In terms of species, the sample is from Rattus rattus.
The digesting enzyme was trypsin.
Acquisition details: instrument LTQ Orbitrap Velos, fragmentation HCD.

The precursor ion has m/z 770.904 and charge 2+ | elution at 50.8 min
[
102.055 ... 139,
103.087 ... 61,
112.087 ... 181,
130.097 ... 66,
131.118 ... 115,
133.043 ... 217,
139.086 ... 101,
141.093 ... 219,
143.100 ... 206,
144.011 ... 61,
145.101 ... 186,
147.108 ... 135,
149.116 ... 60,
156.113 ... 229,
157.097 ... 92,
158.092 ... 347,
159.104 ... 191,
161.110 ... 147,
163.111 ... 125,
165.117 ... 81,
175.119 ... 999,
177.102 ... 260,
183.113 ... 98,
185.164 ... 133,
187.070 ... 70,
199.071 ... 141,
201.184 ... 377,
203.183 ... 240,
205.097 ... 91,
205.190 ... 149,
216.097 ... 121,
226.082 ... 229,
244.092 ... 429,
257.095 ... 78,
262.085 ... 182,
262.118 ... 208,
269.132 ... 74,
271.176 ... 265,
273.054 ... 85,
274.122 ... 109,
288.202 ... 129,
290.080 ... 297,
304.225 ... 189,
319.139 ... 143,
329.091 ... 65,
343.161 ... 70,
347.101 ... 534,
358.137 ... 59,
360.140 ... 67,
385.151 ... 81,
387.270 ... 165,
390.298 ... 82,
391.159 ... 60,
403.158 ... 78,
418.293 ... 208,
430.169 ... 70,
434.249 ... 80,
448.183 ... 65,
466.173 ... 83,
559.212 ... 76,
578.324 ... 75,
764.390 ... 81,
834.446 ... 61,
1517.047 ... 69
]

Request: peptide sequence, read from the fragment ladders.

With m/z 770.904 and charge 2+, the precursor has a neutral mass of 1539.793 Da.

y-ion series, C-terminus onward, starting at 19.018 (water plus a proton):
y1 175.119: +156.101 = R
y2 288.202: +113.083 = L/I
y3 387.270: +99.068 = V
y? 834.446: +447.176 = an unassigned stretch
Gap between the last y ion and the whole peptide (MH+): 706.35 = an unassigned stretch

Reading the b ions from the N-terminus, with a proton (1.007) as the start:
b1 418.293: +417.286 = L/I with the terminal +304.21
b2 578.324: +160.031 = C(+57.02)
b? 764.390: +186.066 = a gap that could be W, or A + D, or E + G

Between the cleavages of b 578.324 and y 834.446, by the precursor mass: 129.04 = E
Between the cleavages of b 764.390 and y 834.446, by the precursor mass: 57.03 = G
Between the cleavages of b 764.390 and y 387.270, by the precursor mass: 390.15 = an unassigned stretch

Partial sequence: [iTRAQ8plex]-LC[Carbamidomethyl]EG{390.15}VLR. Mass does not tell L from I, so L stands for either.

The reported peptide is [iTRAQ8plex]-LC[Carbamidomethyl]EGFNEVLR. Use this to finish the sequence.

Gap 390.15 -> FNE (390.154)
The peptide's calculated mass is 1539.802 Da.

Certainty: 99%
What each peak is: immonium E 102.055, immonium R-NH3 112.087, immonium C(cam) 133.043, y1-NH3 158.092, y1 175.119, y2-NH3 271.176, y2 288.202, int. GFN 319.139, int. C[Carbamidomethyl]EG-H2O 329.091, int. NEV 343.161, int. C[Carbamidomethyl]EG 347.101, y3 387.270, a1 390.298, int. FNE 391.159, b1 418.293, int. EGFN 448.183, b2 578.324, b4 764.390, y7 834.446